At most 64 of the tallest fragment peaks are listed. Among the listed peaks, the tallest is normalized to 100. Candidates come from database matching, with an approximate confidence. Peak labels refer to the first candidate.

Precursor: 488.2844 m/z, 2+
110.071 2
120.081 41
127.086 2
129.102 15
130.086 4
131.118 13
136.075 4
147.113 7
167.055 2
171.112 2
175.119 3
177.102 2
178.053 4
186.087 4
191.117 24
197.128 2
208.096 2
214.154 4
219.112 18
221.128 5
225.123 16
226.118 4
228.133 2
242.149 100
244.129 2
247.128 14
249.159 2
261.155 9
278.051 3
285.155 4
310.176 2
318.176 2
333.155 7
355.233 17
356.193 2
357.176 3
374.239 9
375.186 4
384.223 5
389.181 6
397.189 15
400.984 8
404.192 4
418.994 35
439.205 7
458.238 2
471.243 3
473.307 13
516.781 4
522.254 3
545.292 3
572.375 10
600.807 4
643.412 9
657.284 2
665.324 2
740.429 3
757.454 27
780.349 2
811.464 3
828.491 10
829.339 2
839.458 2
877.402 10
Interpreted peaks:
y1 +K: 147.11
y2 +N: 261.16
y3 +I: 374.24
y4 +V: 473.31
y5 +V: 572.38
y6 +A: 643.41
y7 +N: 757.45
y8 +A: 828.49
b2 +FA: 219.11
b3 +N: 333.16
b4 +A: 404.19
y1-H2O: 129.10
y1-NH3: 130.09
y2-NH3: 244.13
y7-NH3: 740.43
y8-NH3: 811.46
a2: 191.12
internal NAV: 285.16
internal ANAV: 356.19
internal NAVV: 384.22
imm. F: 120.08
Candidates:
1) FANAVVINK	0.99
Elemental formula: C45H74N12O12
Calculated mass: 974.5549 Da
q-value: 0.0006
Precursor neutral mass: 974.554 Da
Stretches of unproven order: none

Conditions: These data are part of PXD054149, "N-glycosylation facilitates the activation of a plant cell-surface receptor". Origin (species): Arabidopsis thaliana. The study investigates how N-glycosylation of the plant receptor kinase MIK2 promotes recognition of SCOOP peptides and co-receptor BAK1 binding. MIK2-HA was immunopurified from transgenic Arabidopsis seedlings and its N-glycosylation sites were mapped by LC-MS/MS; a single run is provided. MIK2-HA immunopurified from 35S::MIK2-HA seedlings with anti-HA agarose, SDS-PAGE gel band in-gel trypsin digestion; nano-LC C18 60-min gradient, Orbitrap Fusion Lumos DDA with HCD-product-dependent EThcD for glycopeptides. Conditions of this sample: material: seedlings, MIK2-HA gel band; genotype: 35S::MIK2-HA overexpression; time: 2 weeks; medium: 1/2 MS plates; extract: anti-HA immunoprecipitation, in-gel trypsin digest. Proteins were cut into peptides with trypsin. Instrument and fragmentation method: Orbitrap Fusion Lumos, HCD.